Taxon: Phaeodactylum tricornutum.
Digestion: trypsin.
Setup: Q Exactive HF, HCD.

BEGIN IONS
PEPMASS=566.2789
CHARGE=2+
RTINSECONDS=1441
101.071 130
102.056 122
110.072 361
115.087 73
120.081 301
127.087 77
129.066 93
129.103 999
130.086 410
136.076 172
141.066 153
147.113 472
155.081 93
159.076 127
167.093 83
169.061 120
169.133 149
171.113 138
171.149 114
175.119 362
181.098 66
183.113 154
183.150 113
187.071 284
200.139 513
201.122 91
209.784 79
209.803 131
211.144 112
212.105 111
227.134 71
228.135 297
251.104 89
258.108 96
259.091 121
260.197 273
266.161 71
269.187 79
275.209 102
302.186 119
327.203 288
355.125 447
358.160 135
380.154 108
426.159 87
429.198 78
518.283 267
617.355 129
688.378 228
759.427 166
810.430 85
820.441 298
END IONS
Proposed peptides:
* EGADAAVEEIK: 99%
Molecular formula: C47H78N12O20
Monoisotopic mass: 1130.5455 Da
Explained intensity: 43%
Cleavages seen: 7 of 10
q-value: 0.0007
Source protein: 3-oxoacyl-[acyl-carrier-protein] reductase (PTTT1_LOCUS8594, A0A8J9X0Q6)
Residues: 44-54
Protein's organism: Phaeodactylum tricornutum
Order taken from the database: E1-G2
Assignments:
* 102.06 = a1
* 129.10 = y1-H2O
* 130.09 = y1-NH3
* 147.11 = y1
* 159.08 = a2
* 169.06 = b2-H2O
* 187.07 = b2
* 258.11 = b3
* 260.20 = y2
* 355.13 = b4-H2O
* 358.16 = int VEE
* 426.16 = b5-H2O
* 429.20 = int AVEE
* 518.28 = y4
* 617.36 = y5
* 759.43 = y7